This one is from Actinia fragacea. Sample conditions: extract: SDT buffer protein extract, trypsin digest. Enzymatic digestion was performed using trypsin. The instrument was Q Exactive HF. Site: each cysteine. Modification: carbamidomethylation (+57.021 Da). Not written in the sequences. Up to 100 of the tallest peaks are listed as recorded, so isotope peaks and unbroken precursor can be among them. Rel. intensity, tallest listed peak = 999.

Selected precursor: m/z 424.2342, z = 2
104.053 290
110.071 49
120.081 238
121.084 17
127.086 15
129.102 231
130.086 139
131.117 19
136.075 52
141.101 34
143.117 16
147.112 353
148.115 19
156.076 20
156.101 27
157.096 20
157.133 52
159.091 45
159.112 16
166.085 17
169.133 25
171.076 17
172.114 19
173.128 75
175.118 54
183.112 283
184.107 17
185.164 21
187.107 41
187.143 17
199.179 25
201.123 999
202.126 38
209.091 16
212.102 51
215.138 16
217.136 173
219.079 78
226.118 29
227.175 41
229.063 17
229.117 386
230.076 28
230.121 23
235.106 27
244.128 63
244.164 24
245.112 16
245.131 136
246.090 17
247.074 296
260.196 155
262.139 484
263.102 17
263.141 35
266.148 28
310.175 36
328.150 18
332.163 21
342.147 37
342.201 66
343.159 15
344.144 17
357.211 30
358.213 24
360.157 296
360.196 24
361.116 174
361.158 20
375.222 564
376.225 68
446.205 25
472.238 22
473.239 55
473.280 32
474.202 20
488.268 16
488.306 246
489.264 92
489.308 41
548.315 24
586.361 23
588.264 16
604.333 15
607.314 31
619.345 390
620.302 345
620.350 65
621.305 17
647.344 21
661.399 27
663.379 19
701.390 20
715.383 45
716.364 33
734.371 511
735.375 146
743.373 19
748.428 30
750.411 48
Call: LDMLLDK
Confidence in the match: firm, 99%
Formula: C37H66N8O12S
Precursor error: +2.1 ppm
Intensity explained: 70%
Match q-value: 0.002
From protein: E3 ubiquitin-protein ligase UBR4-like isoform X1 (LOC116290180, A0A6P8HBM5)
Residues: 1988-1994
Peak identities:
147.112,y1
262.139,y2
375.222,y3
488.306,y4
619.345,y5
310.175,y5(2+)
734.371,y6
229.117,b2
360.157,b3
473.239,b4
129.102,y1-18
130.086,y1-17
244.128,y2-18
245.112,y2-17
357.211,y3-18
716.364,y6-18
342.147,b3-18
201.123,a2
332.163,a3
199.179,LL-28 internal
217.136,ML-28 internal
219.079,DM-28 internal
227.175,LL internal
245.131,ML internal
247.074,DM internal
342.201,LLD internal
358.213,MLL internal
104.053,imm. M
148.115,y1 iso1
202.126,a2 iso1
230.121,b2 iso1
263.141,y2 iso1
361.158,b3 iso1
376.225,y3 iso1
489.308,y4 iso1
620.350,y5 iso1
735.375,y6 iso1